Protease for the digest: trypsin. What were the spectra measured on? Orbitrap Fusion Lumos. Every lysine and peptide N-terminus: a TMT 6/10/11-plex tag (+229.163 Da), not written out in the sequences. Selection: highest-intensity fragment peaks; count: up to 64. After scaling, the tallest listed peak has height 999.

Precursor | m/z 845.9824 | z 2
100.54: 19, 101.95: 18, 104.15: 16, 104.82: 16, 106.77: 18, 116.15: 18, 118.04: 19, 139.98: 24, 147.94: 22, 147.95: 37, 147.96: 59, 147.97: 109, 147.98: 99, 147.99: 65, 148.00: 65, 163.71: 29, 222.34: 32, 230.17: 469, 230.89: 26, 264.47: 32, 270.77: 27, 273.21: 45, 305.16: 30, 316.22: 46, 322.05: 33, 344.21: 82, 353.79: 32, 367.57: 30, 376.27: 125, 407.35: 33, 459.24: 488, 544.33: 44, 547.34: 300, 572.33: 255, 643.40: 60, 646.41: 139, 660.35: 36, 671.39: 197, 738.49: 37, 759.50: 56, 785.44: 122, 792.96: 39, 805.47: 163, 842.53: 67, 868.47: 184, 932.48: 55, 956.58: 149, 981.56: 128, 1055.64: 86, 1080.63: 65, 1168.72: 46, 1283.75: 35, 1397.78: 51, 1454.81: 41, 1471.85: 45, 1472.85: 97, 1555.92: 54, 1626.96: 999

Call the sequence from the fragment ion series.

Precursor m/z 845.9824, charge 2+, neutral mass 1689.950 Da.

With water plus a proton (19.018) as the starting point, the y ladder from the C-terminus reads:
y1 376.27: +357.25 = K(+229.16)
y3 547.34: +171.07 = maybe G + N; order not shown
y4 646.41: +99.07 = V
y5 759.50: +113.09 = L/I
From: last y ion; to: whole peptide (MH+); difference: 931.46 = a gap that this step does not resolve

In the b series, reading runs from the N-terminus and begins at a proton (1.007):
b1 344.21: +343.20 = N with the terminal +229.16
b2 459.24: +115.03 = D
b3 572.33: +113.09 = L/I
b4 671.39: +99.06 = V
b5 785.44: +114.05 = N
b6 932.48: +147.04 = M(+15.99)

These steps get as far as NDLVNM(+15.99)LV[171.07 Da]K, leaving the gaps open. Any L could be I.

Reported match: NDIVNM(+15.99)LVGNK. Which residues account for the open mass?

Gap 171.07 -> GN (171.064)
Peptide mass: 1689.949 Da (calculated).

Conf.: confident
Ions assigned:
y1 +K	376.27
y3 +GN	547.34
y4 +V	646.41
y5 +L	759.50
b1 +N	344.21
b2 +D	459.24
b3 +I	572.33
b4 +V	671.39
b5 +N	785.44
b6 +M(+15.99)	932.48
y6-CH4SO	842.53
y7-CH4SO	956.58
y8-CH4SO	1055.64
y9-CH4SO	1168.72
y10-CH4SO	1283.75
b6-CH4SO	868.47
b7-CH4SO	981.56
b8-CH4SO	1080.63
a1	316.22
a3	544.33
a4	643.40
cleaved tag	230.17